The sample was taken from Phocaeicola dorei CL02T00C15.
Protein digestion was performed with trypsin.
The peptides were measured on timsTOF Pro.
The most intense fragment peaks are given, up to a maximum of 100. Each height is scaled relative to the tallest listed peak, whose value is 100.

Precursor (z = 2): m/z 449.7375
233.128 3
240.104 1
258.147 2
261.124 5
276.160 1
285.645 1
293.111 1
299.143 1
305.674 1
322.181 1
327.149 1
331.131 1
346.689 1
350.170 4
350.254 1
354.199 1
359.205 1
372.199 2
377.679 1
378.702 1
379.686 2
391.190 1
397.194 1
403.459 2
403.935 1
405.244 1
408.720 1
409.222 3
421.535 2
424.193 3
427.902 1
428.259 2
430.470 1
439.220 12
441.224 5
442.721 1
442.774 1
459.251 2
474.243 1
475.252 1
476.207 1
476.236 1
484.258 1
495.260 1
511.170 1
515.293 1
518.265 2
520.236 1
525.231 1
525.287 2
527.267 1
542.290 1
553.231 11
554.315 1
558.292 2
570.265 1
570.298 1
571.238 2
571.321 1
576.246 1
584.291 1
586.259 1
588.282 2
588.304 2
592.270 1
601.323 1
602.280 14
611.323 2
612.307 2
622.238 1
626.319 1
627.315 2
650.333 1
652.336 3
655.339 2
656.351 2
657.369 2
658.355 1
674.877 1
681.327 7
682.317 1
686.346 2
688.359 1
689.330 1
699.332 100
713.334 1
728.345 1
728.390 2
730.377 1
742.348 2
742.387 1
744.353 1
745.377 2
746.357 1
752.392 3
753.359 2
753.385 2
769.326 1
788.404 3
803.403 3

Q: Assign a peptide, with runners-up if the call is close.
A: AKPYYEK
Confidence in the match: 90%
Close rivals: none close

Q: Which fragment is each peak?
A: [(233.13, "int. PY-CO"), (258.15, "y2-H2O"), (261.12, "int. PY"), (293.11, "int. YE"), (350.17, "y5(2+)"), (439.22, "y3"), (441.22, "precursor-NH3(2+)"), (553.23, "int. PYYE"), (602.28, "y4"), (681.33, "y5-H2O"), (699.33, "y5")]